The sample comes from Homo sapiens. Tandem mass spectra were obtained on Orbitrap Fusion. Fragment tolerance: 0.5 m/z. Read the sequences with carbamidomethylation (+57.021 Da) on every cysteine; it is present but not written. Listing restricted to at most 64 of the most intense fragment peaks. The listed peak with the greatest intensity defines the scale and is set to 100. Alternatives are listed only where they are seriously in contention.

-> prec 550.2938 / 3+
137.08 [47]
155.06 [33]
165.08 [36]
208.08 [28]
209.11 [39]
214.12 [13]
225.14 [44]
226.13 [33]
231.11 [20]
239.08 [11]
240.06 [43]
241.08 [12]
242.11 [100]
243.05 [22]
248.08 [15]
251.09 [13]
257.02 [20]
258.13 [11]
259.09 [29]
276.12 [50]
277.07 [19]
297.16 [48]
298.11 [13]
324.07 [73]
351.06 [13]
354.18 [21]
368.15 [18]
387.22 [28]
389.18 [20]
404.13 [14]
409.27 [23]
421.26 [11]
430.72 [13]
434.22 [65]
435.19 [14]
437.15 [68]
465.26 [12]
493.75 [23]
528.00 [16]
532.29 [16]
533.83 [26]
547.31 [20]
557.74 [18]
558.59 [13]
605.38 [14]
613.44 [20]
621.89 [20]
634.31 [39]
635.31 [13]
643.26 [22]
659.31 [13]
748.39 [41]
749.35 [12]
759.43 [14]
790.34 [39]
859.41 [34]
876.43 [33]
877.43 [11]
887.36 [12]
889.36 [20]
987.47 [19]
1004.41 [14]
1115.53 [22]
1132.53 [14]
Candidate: LQFQQQQNSIHAAK[Label:13C(6)15N(2)]
Conf.: 0.99
Other contenders: -
Formula: C65[13C]6H113N21[15N]2O22
Error: +1.4 ppm
Intensity explained: 46%
Taxon: Homo sapiens
Precursor neutral mass: 1647.860 Da
Residues the ladder does not order: L1-Q2
Ions assigned: 137.08 = y1-H2O; 155.06 = y1; 208.08 = y2-H2O; 209.11 = y2-NH3; 214.12 = a2; 225.14 = b2-NH3; 226.13 = y2; 242.11 = b2; 297.16 = y3; 389.18 = b3; 434.22 = y4; 435.19 = y4 13C; 493.75 = y9-H2O 2+; 547.31 = y5; 621.89 = y11-H2O 2+; 634.31 = y6; 635.31 = y6 13C; 748.39 = y7; 749.35 = y7 13C; 876.43 = y8; 877.43 = y8 13C; 987.47 = y9-NH3 or a8; 1004.41 = y9; 1115.53 = y10-NH3; 1132.53 = y10